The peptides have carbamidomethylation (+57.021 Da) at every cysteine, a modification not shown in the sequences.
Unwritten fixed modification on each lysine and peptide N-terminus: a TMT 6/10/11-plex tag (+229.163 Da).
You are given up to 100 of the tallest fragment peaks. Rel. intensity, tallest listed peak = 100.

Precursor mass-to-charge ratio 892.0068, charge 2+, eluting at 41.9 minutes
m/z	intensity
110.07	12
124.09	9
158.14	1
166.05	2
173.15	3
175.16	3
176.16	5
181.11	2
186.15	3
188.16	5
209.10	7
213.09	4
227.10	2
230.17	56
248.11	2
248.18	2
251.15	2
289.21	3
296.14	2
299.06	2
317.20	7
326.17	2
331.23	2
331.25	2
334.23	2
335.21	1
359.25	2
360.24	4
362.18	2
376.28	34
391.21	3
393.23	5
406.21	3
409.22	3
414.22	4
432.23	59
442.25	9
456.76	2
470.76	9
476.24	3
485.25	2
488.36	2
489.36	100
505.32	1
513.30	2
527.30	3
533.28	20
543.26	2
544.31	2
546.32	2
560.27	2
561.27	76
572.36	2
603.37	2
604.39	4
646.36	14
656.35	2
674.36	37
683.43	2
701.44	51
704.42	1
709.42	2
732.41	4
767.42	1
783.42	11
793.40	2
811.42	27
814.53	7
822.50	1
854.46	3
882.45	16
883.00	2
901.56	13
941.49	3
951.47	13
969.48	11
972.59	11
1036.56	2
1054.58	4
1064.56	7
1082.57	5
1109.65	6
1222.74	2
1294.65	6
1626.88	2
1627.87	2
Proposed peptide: SDEIHASLPDLK
How sure: 99%
Modifications: only the fixed ones | Calculated monoisotopic mass: 1781.9929 Da | Mass error: +3.4 ppm | Share of listed intensity explained: 85% | Protein match: MICOS complex subunit Mic27 (Apool, Q78IK4) | Stretches of unproven order: none
Marked peaks: 110.07 = imm. H, 181.11 = int(HA-28), 209.10 = int(HA), 213.09 = int(PD), 230.17 = cleaved tag, 251.15 = int(IH), 289.21 = a1, 296.14 = int(HAS), 317.20 = b1, 326.17 = int(LPD), 359.25 = y1-17, 376.28 = y1, 409.22 = int(IHAS), 414.22 = b2-18, 432.23 = b2, 476.24 = b7-18^2, 485.25 = b7^2, 489.36 = y2, 533.28 = a3, 543.26 = b3-18, 546.32 = y8-18^2, 561.27 = b3, 604.39 = y3, 646.36 = a4, 656.35 = b4-18, 674.36 = b4, 683.43 = y4-18, 701.44 = y4, 783.42 = a5, 793.40 = b5-18, 811.42 = b5, 814.53 = y5, 854.46 = a6, 882.45 = b6, 883.00 = precursor-18^2, 901.56 = y6, 941.49 = a7, 951.47 = b7-18, 969.48 = b7, 972.59 = y7, 1054.58 = a8, 1064.56 = b8-18, 1082.57 = b8, 1109.65 = y8, 1222.74 = y9, 1294.65 = b10

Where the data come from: The sample is from Mus musculus. Enzymatic digestion was performed using trypsin. How were the spectra acquired? On Q Exactive, using HCD.